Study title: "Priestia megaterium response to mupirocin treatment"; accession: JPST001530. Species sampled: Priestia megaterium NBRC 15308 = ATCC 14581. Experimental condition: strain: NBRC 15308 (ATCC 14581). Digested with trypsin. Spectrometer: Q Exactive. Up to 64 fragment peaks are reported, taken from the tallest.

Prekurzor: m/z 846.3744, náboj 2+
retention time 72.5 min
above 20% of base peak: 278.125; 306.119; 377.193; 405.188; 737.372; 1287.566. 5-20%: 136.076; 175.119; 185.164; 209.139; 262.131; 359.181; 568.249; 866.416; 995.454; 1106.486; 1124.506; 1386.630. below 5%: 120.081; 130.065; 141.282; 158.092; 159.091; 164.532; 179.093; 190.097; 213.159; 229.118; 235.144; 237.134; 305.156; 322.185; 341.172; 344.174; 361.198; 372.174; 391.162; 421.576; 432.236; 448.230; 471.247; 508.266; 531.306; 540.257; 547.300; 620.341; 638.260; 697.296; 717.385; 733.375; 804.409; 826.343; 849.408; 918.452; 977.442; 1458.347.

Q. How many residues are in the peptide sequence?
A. 14 residues long.

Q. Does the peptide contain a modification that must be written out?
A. Yes. What should be reported: cyclisation to pyroglutamate on the N-terminus.

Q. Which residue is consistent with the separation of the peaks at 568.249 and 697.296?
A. Gap: 129.047 | Match: glutamate (E) | Residue mass: 129.043

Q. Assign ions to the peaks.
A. F immonium = 120.081, Y immonium = 136.076, y(1)-17 = 158.092, W immonium = 159.091, y(1) = 175.119, int(HV-28) = 209.139, int(HV) = 237.134, a(3) = 278.125, b(3) = 306.119, y(2) = 322.185, a(4) = 377.193, b(4) = 405.188, y(3) = 508.266, a(5) = 540.257, b(5) = 568.249, b(6) = 697.296, y(6) = 737.372, b(7) = 826.343, y(7) = 866.416, y(8)-18 = 977.442, y(8) = 995.454, y(9)-18 = 1106.486, y(9) = 1124.506, y(10) = 1287.566, y(11) = 1386.630

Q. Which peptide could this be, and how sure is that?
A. [-17.0265]-QGHVYEEEGATWFR - very strong

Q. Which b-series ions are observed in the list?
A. b3, b4, b5, b6 and b7.